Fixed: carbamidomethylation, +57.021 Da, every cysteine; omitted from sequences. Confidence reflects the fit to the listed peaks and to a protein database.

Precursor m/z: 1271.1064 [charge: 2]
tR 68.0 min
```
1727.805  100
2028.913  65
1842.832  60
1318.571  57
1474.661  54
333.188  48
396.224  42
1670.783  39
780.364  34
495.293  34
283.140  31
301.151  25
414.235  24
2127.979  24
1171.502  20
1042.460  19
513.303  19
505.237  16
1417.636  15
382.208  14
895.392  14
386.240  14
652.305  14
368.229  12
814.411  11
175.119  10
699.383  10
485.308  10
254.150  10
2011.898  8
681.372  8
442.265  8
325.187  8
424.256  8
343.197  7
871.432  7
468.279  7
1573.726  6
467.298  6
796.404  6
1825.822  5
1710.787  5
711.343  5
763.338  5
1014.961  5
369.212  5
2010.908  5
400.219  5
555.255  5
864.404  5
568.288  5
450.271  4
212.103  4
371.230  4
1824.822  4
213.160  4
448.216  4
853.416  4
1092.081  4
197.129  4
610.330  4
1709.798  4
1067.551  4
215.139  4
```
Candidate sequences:
- AAGTIVWN[+0.9840]GPVGVFEFDQFGN[+0.9840]GTR - 0.99
PTMs: deamidation on N8 and deamidation on N21; Formula: C116H165N29O36; Calculated monoisotopic mass: 2540.1972 Da; Intensity explained: 90%; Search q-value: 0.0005; Observed mass: 2540.198 Da; Stretches of unproven order: A1-T4, G22-T23
Peak assignments: y1 175.119, y3 333.188, y4 448.216, y5 505.237, y6 652.305, y7 780.364, y8 895.392, y9 1042.460, y10 1171.502, y11 1318.571, y12 1417.636, y13 1474.661, y14 1573.726, y15 1670.783, y16 1727.805, y16^2 864.404, y17 1842.832, y18 2028.913, y18^2 1014.961, y19 2127.979, b4 301.151, b5 414.235, b6 513.303, b7 699.383, b8 814.411, b9 871.432, b11 1067.551, y7-NH3 763.338, y16-H2O 1709.798, y16-NH3 1710.787, y17-H2O 1824.822, y18-H2O 2010.908, y18-NH3 2011.898, b4-H2O 283.140, b5-H2O 396.224, b6-H2O 495.293, b7-H2O 681.372, b8-H2O 796.404, b9-H2O 853.416, a5 386.240, a6 485.308, int PV 197.129, int IV 213.160, int TI 215.139, int GPV 254.150, int AGTI 343.197, int GTIV 371.230, y17-H2O isotope 1825.822

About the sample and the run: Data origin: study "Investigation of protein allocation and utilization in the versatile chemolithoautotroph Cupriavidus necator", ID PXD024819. Sample origin: Cupriavidus necator H16. Sample conditions: strain: H16 (DSM 428); genome: GCA_000009285.2; material: whole cells; setting: chemostat steady state; medium: minimal medium, ammonium limitation (fructose carbon source); dilution rate: 0.20 per hour. Proteolysis: trypsin. Note that the data were acquired on Q Exactive HF with HCD fragmentation.